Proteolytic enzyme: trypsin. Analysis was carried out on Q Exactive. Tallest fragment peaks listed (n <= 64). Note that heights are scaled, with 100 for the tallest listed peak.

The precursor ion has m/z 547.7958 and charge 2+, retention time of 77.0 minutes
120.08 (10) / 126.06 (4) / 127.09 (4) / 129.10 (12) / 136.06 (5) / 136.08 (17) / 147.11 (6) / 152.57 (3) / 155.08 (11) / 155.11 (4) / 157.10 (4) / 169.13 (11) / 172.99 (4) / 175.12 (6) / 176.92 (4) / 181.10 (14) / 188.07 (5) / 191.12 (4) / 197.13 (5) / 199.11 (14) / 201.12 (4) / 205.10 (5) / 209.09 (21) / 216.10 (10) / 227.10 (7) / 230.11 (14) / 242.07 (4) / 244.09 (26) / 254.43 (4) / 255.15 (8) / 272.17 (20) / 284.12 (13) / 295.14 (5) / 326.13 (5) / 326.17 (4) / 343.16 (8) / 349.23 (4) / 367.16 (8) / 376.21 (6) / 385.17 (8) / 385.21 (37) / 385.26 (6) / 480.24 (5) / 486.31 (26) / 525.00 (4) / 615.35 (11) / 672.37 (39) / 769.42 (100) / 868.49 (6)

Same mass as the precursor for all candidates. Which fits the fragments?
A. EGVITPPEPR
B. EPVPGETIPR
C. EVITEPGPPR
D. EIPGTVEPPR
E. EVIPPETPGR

The answer is B.

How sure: 99%
Interpreted peaks: 127.09 -> internal PG-CO, 155.08 -> internal PG, 169.13 -> internal PV-CO, 175.12 -> y1, 197.13 -> internal PV, 199.11 -> a2, 209.09 -> b2-H2O, 227.10 -> b2, 255.15 -> y2-NH3, 272.17 -> y2, 284.12 -> internal PGE, 326.17 -> b3, 376.21 -> y7-H2O^2+, 385.17 -> internal PGET, 385.21 -> y7^2+, 385.26 -> y3, 480.24 -> b5, 486.31 -> y4, 615.35 -> y5, 672.37 -> y6, 769.42 -> y7, 868.49 -> y8